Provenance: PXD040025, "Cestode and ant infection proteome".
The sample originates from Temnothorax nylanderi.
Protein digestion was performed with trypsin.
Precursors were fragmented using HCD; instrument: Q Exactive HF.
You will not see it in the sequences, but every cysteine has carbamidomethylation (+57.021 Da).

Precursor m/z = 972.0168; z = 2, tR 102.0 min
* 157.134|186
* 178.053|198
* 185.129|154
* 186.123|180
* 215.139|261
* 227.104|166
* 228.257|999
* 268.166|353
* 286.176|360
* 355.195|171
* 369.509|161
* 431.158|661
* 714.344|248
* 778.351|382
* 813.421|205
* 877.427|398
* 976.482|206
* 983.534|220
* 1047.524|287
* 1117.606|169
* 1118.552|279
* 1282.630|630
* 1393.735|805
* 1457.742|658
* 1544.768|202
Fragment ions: 778.351 y7 | 877.427 y8 +V | 976.482 y9 +V | 1047.524 y10 +A | 1118.552 y11 +A | 1457.742 y14 +PEL | 1544.768 y15 +S | 185.129 b2 +AI | 286.176 b3 +T | 813.421 y8-CH4SO | 1393.735 y14-CH4SO | 268.166 b3-H2O | 157.134 a2 | 215.139 IT internal | 227.104 PE internal
Ranked matches: {"AITLSPELAAVVGAEQM[+15.9949]AR": "very strong, 99%"}
Mods: oxidation on M17
Monoisotopic mass: 1942.0194 Da
Mass error: -0.2 ppm
Explained intensity: 57%
Cleavages seen: 9 of 18
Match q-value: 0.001
Source protein: Upstream activation factor subunit spp27-like (LOC112464664, A0A6J1QZ12)
Residues whose order the peaks leave open: A1-I2, P6-L8, G13-R19